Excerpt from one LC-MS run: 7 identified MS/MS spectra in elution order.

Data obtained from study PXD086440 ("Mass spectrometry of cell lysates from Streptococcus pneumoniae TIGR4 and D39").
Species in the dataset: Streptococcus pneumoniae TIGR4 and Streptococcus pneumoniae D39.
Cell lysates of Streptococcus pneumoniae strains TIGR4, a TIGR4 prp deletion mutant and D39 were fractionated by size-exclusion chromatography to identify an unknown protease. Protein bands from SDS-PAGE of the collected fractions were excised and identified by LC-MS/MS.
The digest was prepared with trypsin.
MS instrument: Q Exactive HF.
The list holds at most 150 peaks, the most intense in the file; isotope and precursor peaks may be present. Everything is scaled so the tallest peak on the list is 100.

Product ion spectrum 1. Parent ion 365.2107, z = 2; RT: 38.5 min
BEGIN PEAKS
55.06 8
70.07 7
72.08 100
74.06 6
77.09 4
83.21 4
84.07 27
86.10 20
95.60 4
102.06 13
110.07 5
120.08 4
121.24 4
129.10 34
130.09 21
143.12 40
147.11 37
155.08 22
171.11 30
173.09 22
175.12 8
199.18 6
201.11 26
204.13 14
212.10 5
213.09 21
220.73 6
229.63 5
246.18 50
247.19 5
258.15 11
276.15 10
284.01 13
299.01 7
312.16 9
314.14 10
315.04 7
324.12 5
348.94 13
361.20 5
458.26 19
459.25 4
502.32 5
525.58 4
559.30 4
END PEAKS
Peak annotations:
147.11 y1
246.18 y2
361.20 y3
458.26 y4
229.63 y4++
559.30 y5
171.11 b2
129.10 y1-H2O
130.09 y1-NH3
143.12 a2
155.08 AT-H2O internal
173.09 AT internal
213.09 PD internal
312.16 PDV internal
70.07 imm. P
72.08 imm. V
74.06 imm. T
247.19 y2 isotope
ID: VATPDVK, probability 0.99
Theoretical neutral mass: 728.4069 Da | Bond coverage: 5 of 6 | Observed mass: 728.407 Da | Order not fixed by the main ion series: V1-A2

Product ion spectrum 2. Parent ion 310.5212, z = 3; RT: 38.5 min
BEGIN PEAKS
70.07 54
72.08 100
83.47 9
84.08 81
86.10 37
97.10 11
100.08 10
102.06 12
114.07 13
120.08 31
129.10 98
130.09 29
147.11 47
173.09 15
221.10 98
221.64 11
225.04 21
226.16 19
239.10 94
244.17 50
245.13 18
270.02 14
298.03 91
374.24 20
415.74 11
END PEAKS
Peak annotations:
147.11 y1
244.17 y2
415.74 y7++
129.10 y1-H2O
130.09 y1-NH3
226.16 y2-H2O
70.07 imm. P
72.08 imm. V
84.08 imm. K-NH3
86.10 imm. L/I
ID: VKPM[Oxidation]TLPK, probability 0.90
Theoretical neutral mass: 928.5416 Da | Bond coverage: 3 of 7 | Observed mass: 928.542 Da | Order not fixed by the main ion series: K2-L6

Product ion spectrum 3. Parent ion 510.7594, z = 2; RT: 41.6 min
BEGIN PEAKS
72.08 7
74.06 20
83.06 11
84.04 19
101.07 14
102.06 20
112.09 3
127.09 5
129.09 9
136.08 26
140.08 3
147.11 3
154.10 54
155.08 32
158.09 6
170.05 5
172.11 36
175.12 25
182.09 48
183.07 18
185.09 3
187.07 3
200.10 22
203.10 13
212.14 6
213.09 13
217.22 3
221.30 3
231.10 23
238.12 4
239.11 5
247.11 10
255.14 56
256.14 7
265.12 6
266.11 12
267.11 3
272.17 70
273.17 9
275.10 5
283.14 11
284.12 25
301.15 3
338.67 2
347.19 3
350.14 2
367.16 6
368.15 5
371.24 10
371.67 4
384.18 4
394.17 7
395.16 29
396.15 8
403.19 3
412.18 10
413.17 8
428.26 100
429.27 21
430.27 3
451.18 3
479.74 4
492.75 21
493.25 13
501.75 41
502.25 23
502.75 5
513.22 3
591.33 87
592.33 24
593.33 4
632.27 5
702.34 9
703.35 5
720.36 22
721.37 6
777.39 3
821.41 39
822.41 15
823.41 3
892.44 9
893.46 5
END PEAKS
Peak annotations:
175.12 y1
272.17 y2
371.24 y3
428.26 y4
591.33 y5
720.36 y6
821.41 y7
200.10 b2
301.15 b3
158.09 y1-NH3
255.14 y2-NH3
182.09 b2-H2O
183.07 b2-NH3
283.14 b3-H2O
284.12 b3-NH3
412.18 b4-H2O
413.17 b4-NH3
632.27 b6-H2O
101.07 a1
172.11 a2
501.75 prec-H2O++
203.10 TE-CO internal
213.09 TE-H2O internal
231.10 TE internal
72.08 imm. V
74.06 imm. T
84.04 imm. E-H2O
102.06 imm. E
112.09 imm. R-NH3
136.08 imm. Y
273.17 y2 isotope
429.27 y4 isotope
430.27 y4 2nd isotope
502.25 prec-H2O++ isotope
502.75 prec-H2O++ 2nd isotope
592.33 y5 isotope
593.33 y5 2nd isotope
721.37 y6 isotope
ID: QATEYGVPR, probability 0.99
Theoretical neutral mass: 1019.5036 Da | Bond coverage: 7 of 8 | Observed mass: 1019.504 Da | Order not fixed by the main ion series: Q1-A2

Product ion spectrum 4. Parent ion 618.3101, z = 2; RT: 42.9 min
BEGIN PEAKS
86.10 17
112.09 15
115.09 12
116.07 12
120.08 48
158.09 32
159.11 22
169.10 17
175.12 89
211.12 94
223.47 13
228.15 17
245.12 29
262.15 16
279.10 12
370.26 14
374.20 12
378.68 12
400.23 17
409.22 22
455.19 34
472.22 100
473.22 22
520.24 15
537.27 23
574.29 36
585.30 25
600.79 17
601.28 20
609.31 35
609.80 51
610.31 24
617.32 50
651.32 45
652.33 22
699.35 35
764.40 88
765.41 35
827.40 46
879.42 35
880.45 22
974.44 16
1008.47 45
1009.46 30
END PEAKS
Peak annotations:
175.12 y1
262.15 y2
409.22 y3
537.27 y4
651.32 y5
764.40 y6
879.42 y7
1008.47 y8
228.15 b2
472.22 b4
585.30 b5
699.35 b6
827.40 b7
158.09 y1-NH3
245.12 y2-NH3
520.24 y4-NH3
374.20 y6-NH3++
574.29 y9-NH3++
211.12 b2-NH3
455.19 b4-NH3
609.31 prec-H2O++
609.80 prec-NH3++
86.10 imm. L/I
112.09 imm. R-NH3
120.08 imm. F
473.22 b4 isotope
765.41 y6 isotope
ID: AREDINQFSR, probability 0.99
Theoretical neutral mass: 1234.6054 Da | Bond coverage: 8 of 9 | Observed mass: 1234.606 Da | Order not fixed by the main ion series: A1-R2

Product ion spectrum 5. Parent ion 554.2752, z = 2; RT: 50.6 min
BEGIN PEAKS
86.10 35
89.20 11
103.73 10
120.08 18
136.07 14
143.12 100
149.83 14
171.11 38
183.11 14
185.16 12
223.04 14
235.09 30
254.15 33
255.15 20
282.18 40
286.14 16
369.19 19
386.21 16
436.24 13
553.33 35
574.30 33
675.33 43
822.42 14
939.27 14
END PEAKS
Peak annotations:
386.21 y3
574.30 y5
675.33 y6
822.42 y7
171.11 b2
286.14 b3
369.19 y3-NH3
143.12 a2
86.10 imm. L/I
120.08 imm. F
ID: GIDFTTSPNR, probability 0.99
Theoretical neutral mass: 1106.5356 Da | Bond coverage: 5 of 9 | Observed mass: 1106.536 Da | Order not fixed by the main ion series: G1-I2, T6-S7, P8-R10

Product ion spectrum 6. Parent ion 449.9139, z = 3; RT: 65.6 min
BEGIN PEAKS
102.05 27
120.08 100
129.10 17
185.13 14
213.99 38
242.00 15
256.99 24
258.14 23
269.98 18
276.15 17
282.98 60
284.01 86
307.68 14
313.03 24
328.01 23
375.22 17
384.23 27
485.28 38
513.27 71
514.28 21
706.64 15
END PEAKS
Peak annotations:
276.15 y2
375.22 y3
384.23 b3
513.27 b4
129.10 y1-H2O
258.14 y2-H2O
485.28 a4
102.05 imm. E
120.08 imm. F
ID: RLNEFEALVEK, probability 0.90
Theoretical neutral mass: 1346.7194 Da | Bond coverage: 4 of 10 | Observed mass: 1346.720 Da | Order not fixed by the main ion series: R1-N3, F5-L8, E10-K11

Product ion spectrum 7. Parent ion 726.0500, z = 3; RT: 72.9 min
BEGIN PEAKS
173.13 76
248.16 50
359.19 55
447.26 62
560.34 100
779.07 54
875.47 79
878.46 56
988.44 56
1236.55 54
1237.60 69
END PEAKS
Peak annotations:
248.16 y2
447.26 y4
560.34 y5
875.47 y8
359.19 b3
988.44 b9
ID: TKEQVESGEITVDSILAQTK, probability 0.90
Theoretical neutral mass: 2175.1271 Da | Bond coverage: 6 of 19 | Observed mass: 2175.128 Da | Order not fixed by the main ion series: T1-E3, Q4-E9, I10-V12, D13-I15, A17-Q18, T19-K20